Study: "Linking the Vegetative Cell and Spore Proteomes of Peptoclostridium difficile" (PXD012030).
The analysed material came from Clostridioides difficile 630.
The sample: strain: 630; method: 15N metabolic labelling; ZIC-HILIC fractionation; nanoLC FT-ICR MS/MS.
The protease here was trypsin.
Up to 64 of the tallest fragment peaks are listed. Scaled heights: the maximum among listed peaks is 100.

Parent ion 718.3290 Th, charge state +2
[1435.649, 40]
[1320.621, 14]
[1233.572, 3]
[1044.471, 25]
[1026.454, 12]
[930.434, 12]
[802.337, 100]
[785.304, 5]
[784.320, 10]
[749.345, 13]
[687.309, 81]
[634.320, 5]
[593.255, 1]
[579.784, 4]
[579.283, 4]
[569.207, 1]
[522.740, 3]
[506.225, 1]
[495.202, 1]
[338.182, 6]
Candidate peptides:
* DYINKN(deam)GYEYR, probability 0.99
Elemental formula: C64H90N16O22
Monoisotopic mass: 1434.6416 Da
Error: +1.3 ppm
Intensity explained: 95%
Bond coverage: 7 of 10
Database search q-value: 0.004
Residues whose order the peaks leave open: G7-E9, Y10-R11
What each peak is:
802.337	y6
687.309	y5
1435.649	prec
1044.471	y8
1320.621	y10
749.345	b6
930.434	y7
784.320	y6-H2O
338.182	y2
785.304	y6-NH3
634.320	b5
579.784	y9++ 13C
579.283	y9++
522.740	y8++
506.225	b4